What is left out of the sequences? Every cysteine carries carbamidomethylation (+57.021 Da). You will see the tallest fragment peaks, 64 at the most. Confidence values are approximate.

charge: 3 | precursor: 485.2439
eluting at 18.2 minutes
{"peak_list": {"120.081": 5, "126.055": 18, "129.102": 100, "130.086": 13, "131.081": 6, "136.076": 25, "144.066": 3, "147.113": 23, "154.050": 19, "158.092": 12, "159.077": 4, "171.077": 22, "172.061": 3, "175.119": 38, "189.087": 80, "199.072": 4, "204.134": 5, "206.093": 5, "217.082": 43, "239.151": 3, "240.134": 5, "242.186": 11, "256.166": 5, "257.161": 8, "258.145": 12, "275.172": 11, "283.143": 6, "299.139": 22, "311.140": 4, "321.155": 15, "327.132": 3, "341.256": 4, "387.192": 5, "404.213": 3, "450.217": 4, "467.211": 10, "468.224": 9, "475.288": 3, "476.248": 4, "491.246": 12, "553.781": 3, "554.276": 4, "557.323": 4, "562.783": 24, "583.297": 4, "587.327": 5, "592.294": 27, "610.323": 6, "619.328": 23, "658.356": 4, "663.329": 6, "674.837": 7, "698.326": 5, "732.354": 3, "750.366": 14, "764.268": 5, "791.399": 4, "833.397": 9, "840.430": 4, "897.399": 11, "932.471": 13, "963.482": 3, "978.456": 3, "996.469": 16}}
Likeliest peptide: SEIKVM(+15.99)SATSEQK
Confidence: 0.99
Molecular formula: C59H104N16O24S; Precursor mass error: -2.2 ppm; Explained intensity: 66%; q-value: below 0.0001; Species: Dicentrarchus labrax; Precursor neutral mass: 1452.710 Da; Stretches of unproven order: S1-E2
Peak labels: 147.113 = y1 +K | 275.172 = y2 +Q | 404.213 = y3 +E | 491.246 = y4 +S | 592.294 = y5 +T | 663.329 = y6 +A | 750.366 = y7 +S | 897.399 = y8 +M(+15.99) | 996.469 = y9 +V | 562.783 = y10^2 +K | 619.328 = y11^2 +I | 217.082 = b2 +SE | 557.323 = b5 +IKV | 791.399 = b7 +M(+15.99)S | 963.482 = b9 +AT | 129.102 = y1-18 | 130.086 = y1-17 | 257.161 = y2-18 | 258.145 = y2-17 | 387.192 = y3-17 | 732.354 = y7-18 | 833.397 = y8-64 | 932.471 = y9-64 | 978.456 = y9-18 | 553.781 = y10-18^2 | 554.276 = y10-17^2 | 587.327 = y11-64^2 | 610.323 = y11-18^2 | 674.837 = y12-18^2 | 199.072 = b2-18 | 189.087 = a2 | 131.081 = int(SA-28) | 159.077 = int(SA) | 242.186 = int(IK) | 341.256 = int(IKV)

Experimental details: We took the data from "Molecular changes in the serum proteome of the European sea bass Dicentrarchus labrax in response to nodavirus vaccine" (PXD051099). The sample analysed here came from Dicentrarchus labrax. Sample details: material: blood serum. The enzyme used for digestion was trypsin. Mass spectrometer used: Orbitrap Exploris 480.